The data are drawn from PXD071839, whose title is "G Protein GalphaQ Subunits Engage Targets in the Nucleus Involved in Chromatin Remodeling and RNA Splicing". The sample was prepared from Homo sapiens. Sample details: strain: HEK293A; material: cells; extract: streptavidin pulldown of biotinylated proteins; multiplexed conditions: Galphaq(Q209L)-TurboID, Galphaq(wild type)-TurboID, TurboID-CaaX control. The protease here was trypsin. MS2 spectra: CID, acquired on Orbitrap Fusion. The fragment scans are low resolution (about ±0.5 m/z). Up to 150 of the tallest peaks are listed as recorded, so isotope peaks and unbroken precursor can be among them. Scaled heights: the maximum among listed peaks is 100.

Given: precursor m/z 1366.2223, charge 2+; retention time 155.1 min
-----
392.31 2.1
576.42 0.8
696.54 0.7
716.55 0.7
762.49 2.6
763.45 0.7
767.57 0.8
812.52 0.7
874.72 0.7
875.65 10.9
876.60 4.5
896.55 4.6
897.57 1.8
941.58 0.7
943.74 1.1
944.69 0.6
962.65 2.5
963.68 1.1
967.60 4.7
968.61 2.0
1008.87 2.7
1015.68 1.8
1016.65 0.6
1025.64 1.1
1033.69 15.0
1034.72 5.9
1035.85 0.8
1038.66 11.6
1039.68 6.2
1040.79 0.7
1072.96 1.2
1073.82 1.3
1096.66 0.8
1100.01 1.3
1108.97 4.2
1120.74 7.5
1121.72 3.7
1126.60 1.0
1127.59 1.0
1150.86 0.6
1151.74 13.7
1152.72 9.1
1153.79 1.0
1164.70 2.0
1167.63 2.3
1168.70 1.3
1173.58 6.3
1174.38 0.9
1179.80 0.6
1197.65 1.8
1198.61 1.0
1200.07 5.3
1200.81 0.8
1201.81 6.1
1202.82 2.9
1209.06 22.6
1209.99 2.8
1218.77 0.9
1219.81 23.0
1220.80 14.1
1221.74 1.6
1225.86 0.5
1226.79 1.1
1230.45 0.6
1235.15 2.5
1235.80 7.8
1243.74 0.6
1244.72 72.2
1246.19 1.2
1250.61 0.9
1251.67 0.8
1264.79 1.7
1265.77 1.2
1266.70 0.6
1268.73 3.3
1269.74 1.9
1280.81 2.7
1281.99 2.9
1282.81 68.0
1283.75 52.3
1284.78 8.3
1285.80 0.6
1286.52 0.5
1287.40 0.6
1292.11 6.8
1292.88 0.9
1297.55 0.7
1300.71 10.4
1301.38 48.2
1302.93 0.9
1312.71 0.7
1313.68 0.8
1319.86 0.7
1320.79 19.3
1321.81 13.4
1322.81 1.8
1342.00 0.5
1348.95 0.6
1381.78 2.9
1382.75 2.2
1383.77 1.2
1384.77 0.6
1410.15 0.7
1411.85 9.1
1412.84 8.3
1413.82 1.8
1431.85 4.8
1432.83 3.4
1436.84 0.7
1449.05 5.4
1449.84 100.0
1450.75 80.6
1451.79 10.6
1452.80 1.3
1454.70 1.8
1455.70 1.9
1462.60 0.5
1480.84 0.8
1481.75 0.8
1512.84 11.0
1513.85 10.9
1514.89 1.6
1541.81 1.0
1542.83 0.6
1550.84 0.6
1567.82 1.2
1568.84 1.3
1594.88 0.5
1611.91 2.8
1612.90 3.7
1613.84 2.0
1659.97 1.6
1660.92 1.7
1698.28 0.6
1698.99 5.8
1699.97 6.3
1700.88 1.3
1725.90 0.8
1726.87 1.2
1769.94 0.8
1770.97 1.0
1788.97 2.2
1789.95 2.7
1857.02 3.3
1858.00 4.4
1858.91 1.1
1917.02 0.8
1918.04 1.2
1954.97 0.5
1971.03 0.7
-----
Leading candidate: [TMTpro]-SPSWISASVTEPLEQVEAEAALL
How sure: 0.99
Mods: a TMTpro tag on the N-terminus
Calculated monoisotopic mass: 2730.4288 Da
Mass error: +0.4 ppm
Explained intensity: 58%
Source protein: A-kinase anchor protein 12 (AKAP12, Q02952)
Position in protein: 910-932
Specificity: one end was not made by the enzyme
Order not shown by the fragments: P2-W4, P12-E14, Q15-L23
Peak labels:
b_1	392.31
b_4	762.49
b_4+i	763.45
b_5	875.65
b_5+i	876.60
b_6	962.65
b_6+i	963.68
b_7	1033.69
b_7+i	1034.72
b_8	1120.74
b_8+i	1121.72
b_9-H2O	1201.81
b_9-H2O+i	1202.82
b_9	1219.81
b_9+i	1220.80
y_12	1282.81
y_12+i	1283.75
b_10	1320.79
b_10+i	1321.81
y_13	1411.85
y_13+i	1412.84
b_11-H2O	1431.85
b_11-H2O+i	1432.83
b_11	1449.84
b_11+i	1450.75
y_14	1512.84
y_14+i	1513.85
y_15	1611.91
y_16	1698.99
y_16+i	1699.97
b_14	1788.97
b_14+i	1789.95
y_18	1857.02
y_18+i	1858.00